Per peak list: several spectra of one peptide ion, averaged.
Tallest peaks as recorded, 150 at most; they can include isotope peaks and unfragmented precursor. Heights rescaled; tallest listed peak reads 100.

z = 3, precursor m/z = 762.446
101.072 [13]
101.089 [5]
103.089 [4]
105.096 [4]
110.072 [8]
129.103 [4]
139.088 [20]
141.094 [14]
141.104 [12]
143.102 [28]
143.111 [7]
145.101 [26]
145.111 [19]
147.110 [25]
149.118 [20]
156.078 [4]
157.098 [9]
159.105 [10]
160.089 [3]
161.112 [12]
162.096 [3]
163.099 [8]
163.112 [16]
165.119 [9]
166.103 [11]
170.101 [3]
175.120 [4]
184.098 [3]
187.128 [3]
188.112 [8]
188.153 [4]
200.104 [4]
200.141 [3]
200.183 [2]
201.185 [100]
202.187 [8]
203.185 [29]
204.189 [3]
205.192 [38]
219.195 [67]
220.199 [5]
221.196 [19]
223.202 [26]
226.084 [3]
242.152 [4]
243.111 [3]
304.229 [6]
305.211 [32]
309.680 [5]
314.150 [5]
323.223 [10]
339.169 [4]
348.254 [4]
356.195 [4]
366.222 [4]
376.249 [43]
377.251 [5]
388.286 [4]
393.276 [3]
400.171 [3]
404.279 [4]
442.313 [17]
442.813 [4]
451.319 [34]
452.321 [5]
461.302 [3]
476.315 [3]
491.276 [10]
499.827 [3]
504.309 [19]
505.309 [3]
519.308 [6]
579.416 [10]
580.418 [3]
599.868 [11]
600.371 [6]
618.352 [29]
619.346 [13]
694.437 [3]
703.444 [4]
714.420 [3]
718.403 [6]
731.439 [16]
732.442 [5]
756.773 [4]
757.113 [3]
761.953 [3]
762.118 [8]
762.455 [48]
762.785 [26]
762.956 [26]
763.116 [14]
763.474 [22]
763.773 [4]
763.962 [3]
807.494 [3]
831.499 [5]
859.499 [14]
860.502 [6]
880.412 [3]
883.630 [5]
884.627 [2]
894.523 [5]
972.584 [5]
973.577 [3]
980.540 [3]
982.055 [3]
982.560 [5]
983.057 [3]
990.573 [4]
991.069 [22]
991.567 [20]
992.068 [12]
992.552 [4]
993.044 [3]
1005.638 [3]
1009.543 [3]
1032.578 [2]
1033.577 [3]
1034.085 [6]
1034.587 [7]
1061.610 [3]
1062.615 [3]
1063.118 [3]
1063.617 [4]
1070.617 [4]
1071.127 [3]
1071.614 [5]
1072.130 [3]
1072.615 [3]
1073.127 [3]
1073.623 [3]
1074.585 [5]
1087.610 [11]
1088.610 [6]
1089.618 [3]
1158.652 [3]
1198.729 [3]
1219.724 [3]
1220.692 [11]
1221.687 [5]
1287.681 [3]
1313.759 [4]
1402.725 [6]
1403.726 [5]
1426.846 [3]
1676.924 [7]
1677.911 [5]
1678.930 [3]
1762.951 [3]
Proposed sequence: [+304.2054]-AQNLQLDAEDK[+304.2054]K[+304.2054]
Conf.: almost certain
PTMs: an iTRAQ 8-plex tag on the N-terminus, an iTRAQ 8-plex tag on K11 and an iTRAQ 8-plex tag on K12 | Calculated monoisotopic mass: 2284.3155 Da | Share of listed intensity explained: 32% | From protein: Methylglyoxal reductase DkgB (dkgB, P30863) | Protein's organism: Escherichia coli
Annotated peaks: Imm-Q at 101.072, tag ion at 305.211, a1 at 348.254, int QNL at 356.195, b1 at 376.249, b1 M+1 at 377.251, y2 2+ at 442.313, y2 2+ M+1 at 442.813, y1 at 451.319, y1 M+1 at 452.321, a2 at 476.315, y3 2+ at 499.827, b2 at 504.309, b2 M+1 at 505.309, y5 2+ at 599.868, y5 2+ M+1 at 600.371, b3 at 618.352, b3 M+1 at 619.346, a4 at 703.444, b4-NH3 at 714.420, b4 at 731.439, b4 M+1 at 732.442, prec-NH3 3+ at 756.773, prec-NH3 3+ M+1 at 757.113, prec 3+ at 762.455, prec 3+ M+1 at 762.785, prec 3+ M+2 at 763.116, a5 at 831.499, b5 at 859.499, b5 M+1 at 860.502, y2 at 883.630, y2 M+1 at 884.627, b6 at 972.584, b6 M+1 at 973.577, b7 at 1087.610, b7 M+1 at 1088.610, b7 M+2 at 1089.618, b8 at 1158.652, y5 at 1198.729, b9 at 1287.681, y6 at 1313.759, b10 at 1402.725, b10 M+1 at 1403.726, y7 at 1426.846

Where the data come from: The analysed material came from Escherichia coli. Ion dissociation was performed by HCD.